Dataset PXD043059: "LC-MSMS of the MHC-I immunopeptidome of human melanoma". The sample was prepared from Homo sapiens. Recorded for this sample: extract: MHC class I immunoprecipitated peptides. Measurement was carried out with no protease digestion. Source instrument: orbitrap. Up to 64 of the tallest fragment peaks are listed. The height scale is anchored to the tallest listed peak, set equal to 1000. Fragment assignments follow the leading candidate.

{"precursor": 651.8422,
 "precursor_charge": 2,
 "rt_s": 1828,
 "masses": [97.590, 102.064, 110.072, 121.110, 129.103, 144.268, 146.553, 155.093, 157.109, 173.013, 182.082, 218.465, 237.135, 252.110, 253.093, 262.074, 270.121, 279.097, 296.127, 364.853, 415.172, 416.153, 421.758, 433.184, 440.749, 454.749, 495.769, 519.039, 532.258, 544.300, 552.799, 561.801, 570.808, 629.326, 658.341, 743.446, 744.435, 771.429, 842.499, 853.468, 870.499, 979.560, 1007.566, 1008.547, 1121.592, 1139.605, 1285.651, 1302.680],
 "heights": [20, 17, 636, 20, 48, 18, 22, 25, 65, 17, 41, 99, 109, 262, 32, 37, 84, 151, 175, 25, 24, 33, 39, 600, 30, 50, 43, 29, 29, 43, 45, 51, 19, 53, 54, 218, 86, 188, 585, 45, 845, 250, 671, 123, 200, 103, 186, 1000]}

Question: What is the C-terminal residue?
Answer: Y, tyrosine.

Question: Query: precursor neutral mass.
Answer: Taking the proton mass 1.00728 off the m/z and then multiplying by 2 gives 1301.670 Da.

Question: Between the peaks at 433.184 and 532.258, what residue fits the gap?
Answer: Delta = 99.074; match: valine (V) (residue mass 99.068).

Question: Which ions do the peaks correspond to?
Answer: 182.082 y1 +Y, 296.127 y2 +N, 433.184 y3 +H, 532.258 y4 +V, 544.300 b4, 658.341 b5 +N, 771.429 b6 +I, 870.499 b7 +V, 1007.566 b8 +H, 1121.592 b9 +N, 279.097 y2-NH3, 415.172 y3-H2O, 416.153 y3-NH3, 853.468 b7-NH3, 495.769 b8-NH3^2, 552.799 b9-NH3^2, 842.499 a7, 979.560 a8, 1302.680 precursor, 237.135 internal VH, 252.110 internal HN, 110.072 Imm-H

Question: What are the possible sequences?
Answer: RQMKNIVHNY
Confidence: very high, 99%

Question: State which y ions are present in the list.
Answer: y1, y2, y3 and y4.

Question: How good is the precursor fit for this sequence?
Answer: Referenced to the computed m/z of 651.8404, the error is +2.7 ppm.